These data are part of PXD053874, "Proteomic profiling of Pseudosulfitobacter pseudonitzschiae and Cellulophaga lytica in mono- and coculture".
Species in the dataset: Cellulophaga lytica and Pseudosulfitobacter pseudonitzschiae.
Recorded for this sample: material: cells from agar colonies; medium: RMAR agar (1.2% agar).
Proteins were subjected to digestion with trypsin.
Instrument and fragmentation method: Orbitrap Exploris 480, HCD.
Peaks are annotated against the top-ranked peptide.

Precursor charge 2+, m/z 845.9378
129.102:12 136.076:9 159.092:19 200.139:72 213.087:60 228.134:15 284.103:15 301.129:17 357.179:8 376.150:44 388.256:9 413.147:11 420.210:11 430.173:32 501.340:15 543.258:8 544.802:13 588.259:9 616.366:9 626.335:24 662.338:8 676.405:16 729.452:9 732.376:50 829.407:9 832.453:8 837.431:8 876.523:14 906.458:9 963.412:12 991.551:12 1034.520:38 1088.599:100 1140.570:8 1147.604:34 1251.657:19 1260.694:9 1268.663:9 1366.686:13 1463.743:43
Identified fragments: 388.256 y3, 501.340 y4, 616.366 y5, 729.452 y6, 876.523 y7, 991.551 y8, 1088.599 y9, 544.802 y9^2+, 1251.657 y10, 626.335 y10^2+, 1366.686 y11, 1463.743 y12, 732.376 y12^2+, 228.134 b2, 129.102 y1-H2O, 200.139 a2, 837.431 p-NH3^2+, 213.087 PD internal, 357.179 DIQ internal, 376.150 PDY internal, 136.076 immonium Y
Candidate: NIPDYPDFLDIQIK
P(correct): 0.99
Mods: none | Molecular formula: C79H119N17O24 | Monoisotopic mass: 1689.8614 Da | Precursor mass error: -0.2 ppm | Matched intensity: 66% | Bond coverage: 10 of 13 | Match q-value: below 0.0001 | Organism: Cellulophaga lytica | Measured neutral mass: 1689.861 Da | Stretches of unproven order: N1-I2, Q12-K14
Probable second peptide in the scan: WNEILGAMILEGESK, charge 2, m/z 845.43; its peaks: 301.129 b2, 420.210 y4, 430.173 b3, 543.258 b4, 662.338 y6, 906.458 y8, 1034.520 y10, 1147.604 y11, 1260.694 y12